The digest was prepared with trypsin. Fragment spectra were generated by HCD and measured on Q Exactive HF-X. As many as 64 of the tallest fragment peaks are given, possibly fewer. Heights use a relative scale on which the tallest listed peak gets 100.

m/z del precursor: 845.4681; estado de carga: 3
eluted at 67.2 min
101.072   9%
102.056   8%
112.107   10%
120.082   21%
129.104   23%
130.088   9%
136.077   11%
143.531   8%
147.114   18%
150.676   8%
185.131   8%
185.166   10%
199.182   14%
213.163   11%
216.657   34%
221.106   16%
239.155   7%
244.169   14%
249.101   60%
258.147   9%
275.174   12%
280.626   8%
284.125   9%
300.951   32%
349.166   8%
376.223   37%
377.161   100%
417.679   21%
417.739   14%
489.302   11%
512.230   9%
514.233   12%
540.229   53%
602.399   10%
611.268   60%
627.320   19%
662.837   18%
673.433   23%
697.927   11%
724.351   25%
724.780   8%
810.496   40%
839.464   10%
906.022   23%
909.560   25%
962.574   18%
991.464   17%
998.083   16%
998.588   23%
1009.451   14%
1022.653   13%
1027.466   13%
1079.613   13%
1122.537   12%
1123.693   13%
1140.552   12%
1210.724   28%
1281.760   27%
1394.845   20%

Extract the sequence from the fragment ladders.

Precursor (3+) at m/z 845.4681: neutral mass 2533.382 Da.

In the y series, reading runs from the C-terminus and begins at water plus a proton (19.018):
y1 147.114: +128.096 = K
y2 275.174: +128.060 = Q
y3 376.223: +101.049 = T
y4 489.302: +113.079 = L/I
y5 602.399: +113.097 = L/I
y6 673.433: +71.034 = A
y7 810.496: +137.063 = H
y8 909.560: +99.064 = V
y9 1022.653: +113.093 = L/I
y10 1123.693: +101.040 = T
y11 1210.724: +87.031 = S
y12 1281.760: +71.036 = A
y13 1394.845: +113.085 = L/I
Taking the last y ion from MH+ leaves 1139.54 = a stretch of undetermined residues

b series, N-terminal residue first, counted from a proton (1.007):
b2 249.101: +248.094 = a gap consistent with M(+15.99) + T
b3 377.161: +128.060 = Q
b4 540.229: +163.068 = Y
b5 611.268: +71.039 = A
b6 724.351: +113.083 = L/I
b ion 1027.466: +303.115 = a stretch of undetermined residues
b ion 1140.552: +113.086 = L/I

From these steps alone: (248.094 Da)QYAL(303.115 Da)LLASTLVHALLTQK. Read L as L or I.

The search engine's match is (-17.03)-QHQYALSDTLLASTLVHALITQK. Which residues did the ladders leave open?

(-17.03)-QH accounts for the 248.094 gap (calc. 248.091).
SDT accounts for the 303.115 gap (calc. 303.107).
The peptide's calculated mass is 2533.354 Da.

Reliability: 99%
Assignments:
101.072 imm. Q
129.104 y_1-H2O
130.088 y_1-NH3
136.077 imm. Y
147.114 y_1
185.131 internal AL
185.166 internal LV-CO
213.163 internal LV
221.106 a_2
249.101 b_2
258.147 y_2-NH3
275.174 y_2
349.166 a_3
376.223 y_3
377.161 b_3
489.302 y_4
512.230 a_4
514.233 b_9++
540.229 b_4
602.399 y_5
611.268 b_5
627.320 b_11++
662.837 b_12++
673.433 y_6
697.927 y_13++
724.351 b_6
810.496 y_7
839.464 p-H2O+++
906.022 y_17++
909.560 y_8
962.574 y_18++
998.083 y_19++
998.588 y_19++ isotope
1009.451 b_9-H2O
1022.653 y_9
1027.466 b_9
1079.613 y_20++
1122.537 b_10-H2O
1123.693 y_10
1140.552 b_10
1210.724 y_11
1281.760 y_12
1394.845 y_13